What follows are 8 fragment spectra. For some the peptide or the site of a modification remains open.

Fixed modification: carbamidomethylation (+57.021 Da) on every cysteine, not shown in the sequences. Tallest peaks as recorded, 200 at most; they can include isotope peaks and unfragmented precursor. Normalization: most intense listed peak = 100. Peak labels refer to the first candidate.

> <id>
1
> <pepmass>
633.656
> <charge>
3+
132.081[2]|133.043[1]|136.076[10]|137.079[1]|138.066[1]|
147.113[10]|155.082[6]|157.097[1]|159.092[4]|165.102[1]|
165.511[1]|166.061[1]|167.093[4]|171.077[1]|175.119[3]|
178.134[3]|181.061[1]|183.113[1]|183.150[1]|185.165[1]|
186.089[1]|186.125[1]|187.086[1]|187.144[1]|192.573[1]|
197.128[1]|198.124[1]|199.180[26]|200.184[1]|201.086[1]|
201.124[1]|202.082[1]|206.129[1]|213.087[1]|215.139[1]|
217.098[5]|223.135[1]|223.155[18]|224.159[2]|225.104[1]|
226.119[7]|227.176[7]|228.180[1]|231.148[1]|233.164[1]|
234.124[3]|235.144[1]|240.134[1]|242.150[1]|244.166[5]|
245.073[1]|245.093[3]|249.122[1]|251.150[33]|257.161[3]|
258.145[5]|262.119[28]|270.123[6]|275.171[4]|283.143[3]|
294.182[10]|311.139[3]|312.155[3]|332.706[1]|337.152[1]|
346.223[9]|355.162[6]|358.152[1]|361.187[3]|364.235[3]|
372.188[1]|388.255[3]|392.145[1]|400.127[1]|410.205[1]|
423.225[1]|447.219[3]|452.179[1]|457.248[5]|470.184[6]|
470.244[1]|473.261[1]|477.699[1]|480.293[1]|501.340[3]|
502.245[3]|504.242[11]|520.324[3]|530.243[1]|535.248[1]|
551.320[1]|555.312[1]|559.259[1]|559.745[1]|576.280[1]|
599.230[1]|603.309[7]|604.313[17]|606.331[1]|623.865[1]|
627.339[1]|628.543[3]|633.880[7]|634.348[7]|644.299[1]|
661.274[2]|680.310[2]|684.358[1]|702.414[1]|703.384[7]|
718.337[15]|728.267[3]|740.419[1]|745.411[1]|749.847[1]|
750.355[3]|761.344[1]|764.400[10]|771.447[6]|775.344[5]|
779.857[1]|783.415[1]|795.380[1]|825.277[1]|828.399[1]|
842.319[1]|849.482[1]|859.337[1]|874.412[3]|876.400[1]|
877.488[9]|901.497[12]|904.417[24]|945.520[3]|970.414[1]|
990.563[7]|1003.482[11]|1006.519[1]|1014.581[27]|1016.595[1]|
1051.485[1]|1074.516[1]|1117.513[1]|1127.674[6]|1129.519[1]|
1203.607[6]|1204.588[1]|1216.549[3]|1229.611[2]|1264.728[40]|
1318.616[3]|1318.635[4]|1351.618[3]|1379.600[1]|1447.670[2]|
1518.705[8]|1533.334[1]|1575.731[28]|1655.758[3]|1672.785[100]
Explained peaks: none
Candidate: no reliable match

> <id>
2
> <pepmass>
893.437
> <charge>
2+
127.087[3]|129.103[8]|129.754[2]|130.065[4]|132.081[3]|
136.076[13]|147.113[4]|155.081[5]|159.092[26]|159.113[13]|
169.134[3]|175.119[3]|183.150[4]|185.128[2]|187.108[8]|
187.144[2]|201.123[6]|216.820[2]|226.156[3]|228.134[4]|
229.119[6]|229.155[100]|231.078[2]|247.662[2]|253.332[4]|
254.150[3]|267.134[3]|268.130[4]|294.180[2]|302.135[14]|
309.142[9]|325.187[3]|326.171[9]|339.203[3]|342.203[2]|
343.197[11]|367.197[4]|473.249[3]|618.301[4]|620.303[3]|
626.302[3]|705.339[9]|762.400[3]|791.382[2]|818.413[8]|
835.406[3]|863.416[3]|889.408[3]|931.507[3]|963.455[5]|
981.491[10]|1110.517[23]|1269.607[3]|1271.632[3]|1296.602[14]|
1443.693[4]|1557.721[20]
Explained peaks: 229.155 is y(2)+ +PL; 343.197 is y(3)+ +N; 791.382 is y(12)++; 618.301 is b(5)+; 705.339 is b(6)+ +S; 818.413 is b(7)+ +L; 981.491 is b(8)+ +Y; 1110.517 is b(9)+ +E; 1296.602 is b(10)+ +W; 1443.693 is b(11)+ +F; 1557.721 is b(12)+ +N; 325.187 is y(3)-H2O+; 326.171 is y(3)-NH3+; 963.455 is b(8)-H2O+; 201.123 is int SL; 136.076 is imm(Y); 159.092 is imm(W)
Candidate: FGLYHSLYEWFNPL (firm, 99%)

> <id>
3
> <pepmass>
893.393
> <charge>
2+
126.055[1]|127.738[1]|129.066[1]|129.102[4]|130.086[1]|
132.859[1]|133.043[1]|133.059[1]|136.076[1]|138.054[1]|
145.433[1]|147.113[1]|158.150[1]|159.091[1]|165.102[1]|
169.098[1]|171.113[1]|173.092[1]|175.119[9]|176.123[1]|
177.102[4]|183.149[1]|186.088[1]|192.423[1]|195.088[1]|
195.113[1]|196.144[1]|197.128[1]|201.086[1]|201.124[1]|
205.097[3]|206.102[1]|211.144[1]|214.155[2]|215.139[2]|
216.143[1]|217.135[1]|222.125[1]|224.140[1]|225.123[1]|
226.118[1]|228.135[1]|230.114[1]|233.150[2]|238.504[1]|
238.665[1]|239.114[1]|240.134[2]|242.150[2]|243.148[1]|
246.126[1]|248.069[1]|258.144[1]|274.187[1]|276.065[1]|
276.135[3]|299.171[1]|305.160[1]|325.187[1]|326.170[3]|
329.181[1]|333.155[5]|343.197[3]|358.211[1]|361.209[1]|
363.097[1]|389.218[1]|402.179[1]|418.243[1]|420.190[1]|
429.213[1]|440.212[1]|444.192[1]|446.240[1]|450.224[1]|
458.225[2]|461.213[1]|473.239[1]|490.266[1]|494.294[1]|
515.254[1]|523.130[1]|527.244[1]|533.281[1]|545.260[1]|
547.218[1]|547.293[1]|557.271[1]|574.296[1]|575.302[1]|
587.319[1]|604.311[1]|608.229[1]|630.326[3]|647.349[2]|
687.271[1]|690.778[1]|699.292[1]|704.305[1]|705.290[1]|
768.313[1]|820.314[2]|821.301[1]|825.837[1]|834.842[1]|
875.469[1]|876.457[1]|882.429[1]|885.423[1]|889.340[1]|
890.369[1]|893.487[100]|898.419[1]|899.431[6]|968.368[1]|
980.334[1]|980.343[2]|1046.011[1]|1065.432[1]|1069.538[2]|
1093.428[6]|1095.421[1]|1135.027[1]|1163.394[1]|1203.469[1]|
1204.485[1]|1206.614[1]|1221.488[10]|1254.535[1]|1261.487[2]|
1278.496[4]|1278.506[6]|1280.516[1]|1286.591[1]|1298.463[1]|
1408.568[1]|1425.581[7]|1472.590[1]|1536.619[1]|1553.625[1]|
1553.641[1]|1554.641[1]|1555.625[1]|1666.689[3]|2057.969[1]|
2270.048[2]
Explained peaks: 233.150 is y(2)+ +LT; 361.209 is y(3)+ +Q; 258.144 is b(2)+ +KE; 329.181 is b(3)+ +A; 458.225 is b(4)+ +E; 545.260 is b(5)+ +S; 705.290 is b(6)+ +C; 820.314 is b(7)+ +D; 980.343 is b(8)+ +C; 1093.428 is b(9)+ +I; 547.218 is b(9)++; 1221.488 is b(10)+ +Q; 1278.506 is b(11)+ +G; 1425.581 is b(12)+ +F; 1553.641 is b(13)+ +Q; 215.139 is y(2)-H2O+; 343.197 is y(3)-H2O+; 490.266 is y(4)-H2O+; 547.293 is y(5)-H2O+; 240.134 is b(2)-H2O+; 440.212 is b(4)-H2O+; 527.244 is b(5)-H2O+; 687.271 is b(6)-H2O+; 1203.469 is b(10)-H2O+; 1261.487 is b(11)-NH3+; 1408.568 is b(12)-NH3+; 1536.619 is b(13)-NH3+; 768.313 is b(13)-H2O++; 1065.432 is a(9)+; 299.171 is int IQG; 333.155 is int QGF; 363.097 is int SCD; 389.218 is int FQL; 402.179 is int CIQ; 446.240 is int IQGF; 461.213 is int QGFQ; 523.130 is int SCDC; 133.043 is imm(C(cam)); 216.143 is y(2)-H2O+ isotope; 1554.641 is b(13)+ isotope
Candidate: KEAESCDCIQGFQLT (tentative, 50%); KEAESCDCLQGFQLT (tentative, 50%)
I/L variants: identical fragment masses.

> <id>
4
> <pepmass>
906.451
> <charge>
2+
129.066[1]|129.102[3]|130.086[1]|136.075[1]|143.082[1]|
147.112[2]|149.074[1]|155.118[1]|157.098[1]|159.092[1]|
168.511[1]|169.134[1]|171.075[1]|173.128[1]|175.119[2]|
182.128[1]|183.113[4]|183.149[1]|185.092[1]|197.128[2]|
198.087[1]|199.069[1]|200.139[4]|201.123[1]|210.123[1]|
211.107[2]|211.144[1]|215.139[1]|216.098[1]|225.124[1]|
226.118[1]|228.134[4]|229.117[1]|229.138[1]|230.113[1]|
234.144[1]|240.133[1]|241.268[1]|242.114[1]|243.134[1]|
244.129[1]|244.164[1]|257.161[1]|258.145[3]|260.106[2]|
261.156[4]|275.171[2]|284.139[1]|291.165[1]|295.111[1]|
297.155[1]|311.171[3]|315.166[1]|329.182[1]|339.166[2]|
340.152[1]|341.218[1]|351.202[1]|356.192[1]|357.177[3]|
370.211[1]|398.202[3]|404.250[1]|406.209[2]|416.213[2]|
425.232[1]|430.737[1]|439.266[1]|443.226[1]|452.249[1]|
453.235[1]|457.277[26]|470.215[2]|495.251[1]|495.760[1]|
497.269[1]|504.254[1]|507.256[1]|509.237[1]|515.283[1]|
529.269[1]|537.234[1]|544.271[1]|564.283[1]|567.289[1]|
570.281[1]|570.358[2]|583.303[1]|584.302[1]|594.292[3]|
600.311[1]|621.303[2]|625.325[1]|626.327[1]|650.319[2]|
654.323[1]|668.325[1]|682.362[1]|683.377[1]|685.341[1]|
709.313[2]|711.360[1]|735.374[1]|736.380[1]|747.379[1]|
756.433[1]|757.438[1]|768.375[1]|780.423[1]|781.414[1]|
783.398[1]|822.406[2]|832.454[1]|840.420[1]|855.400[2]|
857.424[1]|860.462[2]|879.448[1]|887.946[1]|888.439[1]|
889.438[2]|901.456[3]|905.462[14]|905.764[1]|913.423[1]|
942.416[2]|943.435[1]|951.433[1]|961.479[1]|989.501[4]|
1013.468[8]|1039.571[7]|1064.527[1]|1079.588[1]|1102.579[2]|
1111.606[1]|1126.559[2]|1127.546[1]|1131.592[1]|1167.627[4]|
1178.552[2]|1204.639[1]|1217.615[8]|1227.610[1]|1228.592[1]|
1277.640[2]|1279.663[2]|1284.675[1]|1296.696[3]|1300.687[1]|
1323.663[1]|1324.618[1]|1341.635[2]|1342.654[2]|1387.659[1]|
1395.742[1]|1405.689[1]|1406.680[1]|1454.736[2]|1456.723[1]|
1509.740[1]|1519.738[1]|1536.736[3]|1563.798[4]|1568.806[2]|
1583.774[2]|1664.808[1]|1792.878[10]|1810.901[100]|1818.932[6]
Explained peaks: 147.112 is y(1)+ +K; 275.171 is y(2)+ +Q; 406.209 is y(3)+ +M; 507.256 is y(4)+ +T; 594.292 is y(5)+ +S; 709.313 is y(6)+ +D; 822.406 is y(7)+ +L; 951.433 is y(8)+ +E; 1064.527 is y(9)+ +L; 258.145 is b(3)+ +SGL; 529.269 is b(5)+ +RD; 600.311 is b(6)+ +A; 747.379 is b(7)+ +F; 860.462 is b(8)+ +L; 430.737 is b(8)++; 989.501 is b(9)+ +E; 495.251 is b(9)++; 1102.579 is b(10)+ +L; 1217.615 is b(11)+ +D; 1405.689 is b(13)+ +ST; 1536.736 is b(14)+ +M; 1664.808 is b(15)+ +Q; 129.102 is y(1)-H2O+; 130.086 is y(1)-NH3+; 257.161 is y(2)-H2O+; 768.375 is y(13)-H2O++; 240.133 is b(3)-H2O+; 1810.901 is parent+
Candidate: SGLRDAFLELDSTMQK as its M+1 isotope (good, 90%)
Probable second peptide in the scan: QVEINTIASSFGCLGSK (2+), giving 228.134 is b(2)+; 234.144 is y(2)+; 291.165 is y(3)+; 357.177 is b(3)+; 404.250 is y(4)+; 564.283 is y(5)+; 584.302 is b(5)+; 621.303 is y(6)+; 855.400 is y(8)+; 1013.468 is y(10)+; 1126.559 is y(11)+; 1227.610 is y(12)+; 1454.736 is y(14)+; 1583.774 is y(15)+

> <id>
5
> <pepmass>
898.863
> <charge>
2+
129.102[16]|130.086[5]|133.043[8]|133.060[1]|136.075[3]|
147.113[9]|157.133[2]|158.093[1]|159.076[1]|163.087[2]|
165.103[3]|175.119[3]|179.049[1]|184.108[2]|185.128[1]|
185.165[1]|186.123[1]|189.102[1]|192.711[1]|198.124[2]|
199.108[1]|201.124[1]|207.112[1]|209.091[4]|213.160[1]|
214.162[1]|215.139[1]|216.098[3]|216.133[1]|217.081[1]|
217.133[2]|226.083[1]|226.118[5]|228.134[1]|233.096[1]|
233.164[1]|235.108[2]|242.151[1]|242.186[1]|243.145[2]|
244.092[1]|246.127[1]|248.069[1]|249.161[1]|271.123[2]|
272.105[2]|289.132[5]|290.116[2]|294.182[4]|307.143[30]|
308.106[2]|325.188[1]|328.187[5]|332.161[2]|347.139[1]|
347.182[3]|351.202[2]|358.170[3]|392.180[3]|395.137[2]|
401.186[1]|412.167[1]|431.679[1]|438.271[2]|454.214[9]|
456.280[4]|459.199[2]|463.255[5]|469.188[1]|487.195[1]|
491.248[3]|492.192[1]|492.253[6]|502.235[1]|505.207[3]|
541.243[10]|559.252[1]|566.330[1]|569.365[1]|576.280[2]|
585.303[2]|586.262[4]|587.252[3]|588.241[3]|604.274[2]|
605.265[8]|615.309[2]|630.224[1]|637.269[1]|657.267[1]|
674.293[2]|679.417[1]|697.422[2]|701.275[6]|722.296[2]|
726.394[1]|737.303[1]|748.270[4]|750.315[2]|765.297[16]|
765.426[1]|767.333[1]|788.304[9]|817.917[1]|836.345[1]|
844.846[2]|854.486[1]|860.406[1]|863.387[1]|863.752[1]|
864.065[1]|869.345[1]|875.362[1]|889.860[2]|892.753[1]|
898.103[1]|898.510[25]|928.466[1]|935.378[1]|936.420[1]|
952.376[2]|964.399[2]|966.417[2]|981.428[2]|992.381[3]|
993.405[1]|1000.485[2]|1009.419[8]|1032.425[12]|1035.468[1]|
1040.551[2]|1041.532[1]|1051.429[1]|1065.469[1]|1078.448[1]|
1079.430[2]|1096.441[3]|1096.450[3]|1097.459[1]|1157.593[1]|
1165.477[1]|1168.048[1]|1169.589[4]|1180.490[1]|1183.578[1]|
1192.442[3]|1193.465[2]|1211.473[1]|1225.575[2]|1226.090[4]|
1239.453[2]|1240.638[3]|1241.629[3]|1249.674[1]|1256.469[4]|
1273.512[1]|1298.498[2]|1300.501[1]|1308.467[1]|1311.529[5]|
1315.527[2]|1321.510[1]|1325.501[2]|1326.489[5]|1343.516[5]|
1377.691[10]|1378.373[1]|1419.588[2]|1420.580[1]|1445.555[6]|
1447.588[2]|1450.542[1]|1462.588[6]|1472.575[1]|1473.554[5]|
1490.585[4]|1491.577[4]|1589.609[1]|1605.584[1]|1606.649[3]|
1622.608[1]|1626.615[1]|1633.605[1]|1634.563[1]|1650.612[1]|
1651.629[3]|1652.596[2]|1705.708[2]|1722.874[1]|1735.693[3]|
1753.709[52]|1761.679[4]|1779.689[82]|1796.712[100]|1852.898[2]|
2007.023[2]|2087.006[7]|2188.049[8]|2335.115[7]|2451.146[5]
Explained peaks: 147.113 is y(1)+ +K; 307.143 is y(2)+ +C; 454.214 is y(3)+ +F; 541.243 is y(4)+ +S; 701.275 is y(5)+ +C; 788.304 is y(6)+ +S; 935.378 is y(7)+ +F; 1032.425 is y(8)+ +P; 1321.510 is y(10)+ +EC; 1450.542 is y(11)+ +E; 1606.649 is y(12)+ +R; 347.182 is b(2)+ +[Carbamyl]-FR; 605.265 is b(4)+ +EE; 765.297 is b(5)+ +C; 431.679 is b(6)++ +P; 1009.419 is b(7)+ +F; 505.207 is b(7)++; 1096.450 is b(8)+ +S; 1256.469 is b(9)+ +C; 1343.516 is b(10)+ +S; 1490.585 is b(11)+ +F; 1650.612 is b(12)+ +C; 129.102 is y(1)-H2O+; 130.086 is y(1)-NH3+; 289.132 is y(2)-H2O+; 290.116 is y(2)-NH3+; 1589.609 is y(12)-NH3+; 459.199 is b(3)-NH3+; 587.252 is b(4)-H2O+; 588.241 is b(4)-NH3+; 748.270 is b(5)-NH3+; 992.381 is b(7)-NH3+; 1078.448 is b(8)-H2O+; 1079.430 is b(8)-NH3+; 1239.453 is b(9)-NH3+; 1325.501 is b(10)-H2O+; 1326.489 is b(10)-NH3+; 1472.575 is b(11)-H2O+; 1473.554 is b(11)-NH3+; 163.087 is a(1)+; 737.303 is a(5)+; 981.428 is a(7)+; 1462.588 is a(11)+; 1622.608 is a(12)+; 889.860 is parent-H2O++; 1796.712 is parent+; 332.161 is int PFS; 395.137 is int FSC; 492.192 is int CPFS; 133.043 is imm(C(cam)); 1097.459 is b(8)+ isotope; 1491.577 is b(11)+ isotope
Candidate: [Carbamyl]-FREECPFSCSFCK (good, 85%)

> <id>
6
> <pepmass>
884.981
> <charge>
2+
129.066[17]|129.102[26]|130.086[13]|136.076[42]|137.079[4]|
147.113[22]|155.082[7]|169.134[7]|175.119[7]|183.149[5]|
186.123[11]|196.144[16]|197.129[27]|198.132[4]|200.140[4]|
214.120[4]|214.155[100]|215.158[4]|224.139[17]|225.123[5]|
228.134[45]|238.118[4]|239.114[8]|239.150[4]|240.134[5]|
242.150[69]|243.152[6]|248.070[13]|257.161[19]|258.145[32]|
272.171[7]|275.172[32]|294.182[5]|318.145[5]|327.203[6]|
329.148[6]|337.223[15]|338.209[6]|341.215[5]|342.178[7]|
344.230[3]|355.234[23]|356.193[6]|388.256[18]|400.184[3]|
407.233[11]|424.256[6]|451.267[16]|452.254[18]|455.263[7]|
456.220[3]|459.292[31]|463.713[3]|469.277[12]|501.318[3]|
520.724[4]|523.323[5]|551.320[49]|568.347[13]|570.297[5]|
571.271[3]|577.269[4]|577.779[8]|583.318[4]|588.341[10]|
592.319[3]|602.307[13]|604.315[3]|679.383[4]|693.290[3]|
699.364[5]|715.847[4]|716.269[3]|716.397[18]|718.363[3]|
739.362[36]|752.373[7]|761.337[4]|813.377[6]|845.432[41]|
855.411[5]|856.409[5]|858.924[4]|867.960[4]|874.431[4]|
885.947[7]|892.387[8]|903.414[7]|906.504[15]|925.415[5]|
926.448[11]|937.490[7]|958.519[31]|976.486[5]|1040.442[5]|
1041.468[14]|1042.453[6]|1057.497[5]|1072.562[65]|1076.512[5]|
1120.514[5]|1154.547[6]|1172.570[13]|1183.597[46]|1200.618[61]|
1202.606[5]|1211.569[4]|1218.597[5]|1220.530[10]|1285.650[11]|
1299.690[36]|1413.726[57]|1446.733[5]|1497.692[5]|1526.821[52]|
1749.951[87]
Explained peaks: 147.113 is y(1)+ +K; 275.172 is y(2)+ +Q; 388.256 is y(3)+ +I; 459.292 is y(4)+ +A; 588.341 is y(5)+ +E; 716.397 is y(6)+ +Q; 845.432 is y(7)+ +E; 958.519 is y(8)+ +L; 1072.562 is y(9)+ +N; 1200.618 is y(10)+ +Q; 1299.690 is y(11)+ +V; 1413.726 is y(12)+ +N; 1526.821 is y(13)+ +L; 242.150 is b(2)+ +QI; 355.234 is b(3)+ +L; 469.277 is b(4)+ +N; 568.347 is b(5)+ +V; 129.102 is y(1)-H2O+; 130.086 is y(1)-NH3+; 257.161 is y(2)-H2O+; 258.145 is y(2)-NH3+; 699.364 is y(6)-NH3+; 1183.597 is y(10)-NH3+; 224.139 is b(2)-H2O+; 225.123 is b(2)-NH3+; 337.223 is b(3)-H2O+; 338.209 is b(3)-NH3+; 451.267 is b(4)-H2O+; 452.254 is b(4)-NH3+; 551.320 is b(5)-NH3+; 679.383 is b(6)-NH3+; 906.504 is b(8)-NH3+; 214.155 is a(2)+; 186.123 is int NV-CO; 200.140 is int LN-CO; 214.120 is int NV; 228.134 is int LN; 327.203 is int LNV; 329.148 is int QEA; 341.215 is int ILN; 342.178 is int NVQ; 356.193 is int QNL; 455.263 is int LNVQ; 456.220 is int NVQN; 215.158 is a(2)+ isotope; 243.152 is b(2)+ isotope
Candidate: QILNVQNLEQEAIQK as its M+1 isotope (firm, 99%)

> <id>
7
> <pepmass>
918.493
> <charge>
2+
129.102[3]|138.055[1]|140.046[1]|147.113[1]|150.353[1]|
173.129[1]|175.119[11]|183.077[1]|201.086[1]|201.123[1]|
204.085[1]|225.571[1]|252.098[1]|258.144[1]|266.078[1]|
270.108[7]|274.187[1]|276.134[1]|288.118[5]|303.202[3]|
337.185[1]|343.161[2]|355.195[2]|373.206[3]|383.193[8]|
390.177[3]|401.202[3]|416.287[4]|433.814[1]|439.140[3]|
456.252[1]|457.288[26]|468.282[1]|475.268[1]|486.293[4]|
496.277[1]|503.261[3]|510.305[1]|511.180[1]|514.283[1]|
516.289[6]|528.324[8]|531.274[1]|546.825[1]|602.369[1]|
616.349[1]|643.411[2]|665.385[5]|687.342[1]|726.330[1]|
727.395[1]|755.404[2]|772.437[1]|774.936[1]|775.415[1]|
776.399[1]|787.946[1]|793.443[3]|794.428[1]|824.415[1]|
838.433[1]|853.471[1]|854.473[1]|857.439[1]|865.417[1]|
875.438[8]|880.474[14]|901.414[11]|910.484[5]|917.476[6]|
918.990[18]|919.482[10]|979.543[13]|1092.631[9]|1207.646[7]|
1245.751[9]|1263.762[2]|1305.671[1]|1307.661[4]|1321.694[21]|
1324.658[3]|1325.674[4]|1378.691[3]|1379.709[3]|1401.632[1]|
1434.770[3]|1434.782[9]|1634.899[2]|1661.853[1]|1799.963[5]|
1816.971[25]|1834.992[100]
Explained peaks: 175.119 is y(1)+ +R; 457.288 is y(4)+ +PGK; 528.324 is y(5)+ +A; 665.385 is y(6)+ +H; 793.443 is y(7)+ +Q; 880.474 is y(8)+ +S; 979.543 is y(9)+ +V; 1092.631 is y(10)+ +I; 546.825 is y(10)++; 1207.646 is y(11)+ +D; 1321.694 is y(12)+ +N; 1434.782 is y(13)+ +L; 1634.899 is y(15)+ +SI; 853.471 is y(16)++ +A; 201.086 is b(2)+ +EA; 288.118 is b(3)+ +S; 401.202 is b(4)+ +I; 514.283 is b(5)+ +L; 1307.661 is b(12)+; 1378.691 is b(13)+ +A; 183.077 is b(2)-H2O+; 270.108 is b(3)-H2O+; 383.193 is b(4)-H2O+; 496.277 is b(5)-H2O+; 726.330 is b(7)-NH3+; 838.433 is b(8)-H2O+; 373.206 is a(4)+; 486.293 is a(5)+; 173.129 is int SI-CO; 201.123 is int SI; 343.161 is int LND
Candidate: EASILNDIVSQHAPGKR as its M+1 isotope (firm, 99%)

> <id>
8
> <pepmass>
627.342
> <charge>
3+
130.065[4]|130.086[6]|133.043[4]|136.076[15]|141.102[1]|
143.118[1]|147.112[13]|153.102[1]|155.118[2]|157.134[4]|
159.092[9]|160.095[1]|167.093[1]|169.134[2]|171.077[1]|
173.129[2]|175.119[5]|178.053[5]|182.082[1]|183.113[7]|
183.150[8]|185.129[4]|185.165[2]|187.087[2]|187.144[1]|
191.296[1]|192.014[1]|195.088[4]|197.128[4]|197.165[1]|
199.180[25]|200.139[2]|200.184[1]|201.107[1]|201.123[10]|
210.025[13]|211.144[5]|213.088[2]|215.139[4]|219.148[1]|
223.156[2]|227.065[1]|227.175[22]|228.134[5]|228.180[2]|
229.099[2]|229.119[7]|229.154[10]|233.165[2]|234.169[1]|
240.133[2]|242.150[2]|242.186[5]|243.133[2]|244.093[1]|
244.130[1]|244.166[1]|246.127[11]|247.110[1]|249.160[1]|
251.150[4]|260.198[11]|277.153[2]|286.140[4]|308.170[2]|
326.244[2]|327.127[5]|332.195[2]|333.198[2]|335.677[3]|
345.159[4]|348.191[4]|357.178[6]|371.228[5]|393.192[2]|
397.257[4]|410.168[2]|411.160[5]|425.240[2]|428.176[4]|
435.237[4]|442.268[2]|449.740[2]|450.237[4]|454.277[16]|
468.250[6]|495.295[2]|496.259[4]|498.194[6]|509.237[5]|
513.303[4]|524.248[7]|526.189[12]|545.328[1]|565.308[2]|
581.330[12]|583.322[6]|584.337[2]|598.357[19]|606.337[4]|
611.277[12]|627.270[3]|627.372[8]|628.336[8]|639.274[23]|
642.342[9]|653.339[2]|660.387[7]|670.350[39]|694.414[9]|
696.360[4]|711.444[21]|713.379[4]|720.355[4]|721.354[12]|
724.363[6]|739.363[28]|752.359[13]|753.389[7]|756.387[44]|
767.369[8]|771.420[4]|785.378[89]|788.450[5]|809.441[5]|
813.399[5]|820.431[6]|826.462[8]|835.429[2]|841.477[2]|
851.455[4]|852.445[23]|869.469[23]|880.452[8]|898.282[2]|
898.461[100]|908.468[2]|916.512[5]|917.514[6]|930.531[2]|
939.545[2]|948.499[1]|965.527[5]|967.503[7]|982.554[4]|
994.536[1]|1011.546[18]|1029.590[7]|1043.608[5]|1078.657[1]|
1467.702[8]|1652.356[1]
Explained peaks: 147.112 is y(1)+ +K; 260.198 is y(2)+ +I; 397.257 is y(3)+ +H; 454.277 is y(4)+ +G; 583.322 is y(5)+ +E; 670.350 is y(6)+ +S; 335.677 is y(6)++; 785.378 is y(7)+ +D; 393.192 is y(7)++; 898.461 is y(8)+ +L; 449.740 is y(8)++; 1011.546 is y(9)+ +L; 513.303 is b(4)+; 642.342 is b(5)+ +E; 756.387 is b(6)+ +N; 869.469 is b(7)+ +L; 435.237 is b(7)++; 982.554 is b(8)+ +L; 130.086 is y(1)-NH3+; 242.186 is y(2)-H2O+; 565.308 is y(5)-H2O+; 767.369 is y(7)-H2O+; 880.452 is y(8)-H2O+; 495.295 is b(4)-H2O+; 739.363 is b(6)-NH3+; 851.455 is b(7)-H2O+; 852.445 is b(7)-NH3+; 965.527 is b(8)-NH3+; 244.130 is a(2)+; 841.477 is a(7)+; 167.093 is int GH-CO; 195.088 is int GH; 199.180 is int LL-CO; 200.139 is int NL-CO; 201.123 is int LD-CO; 215.139 is int LE-CO; 223.156 is int HI-CO; 227.175 is int LL; 228.134 is int NL; 229.119 is int LD; 243.133 is int LE; 244.093 is int EN; 251.150 is int HI; 308.170 is int GHI; 357.178 is int LEN; 371.228 is int KLE; 411.160 is int SEGH; 200.184 is int LL-CO isotope; 228.180 is int LL isotope
Candidate: [Carbamyl]-DLKLENLLLDSEGHIK (good, 85%)

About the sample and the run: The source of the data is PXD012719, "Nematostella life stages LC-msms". Species sampled: Nematostella vectensis. Proteolysis was carried out with trypsin. Tandem mass spectra were obtained on Q Exactive. The peak lists were processed by MaxQuant, which moves fragments of known charge to their 1+ m/z.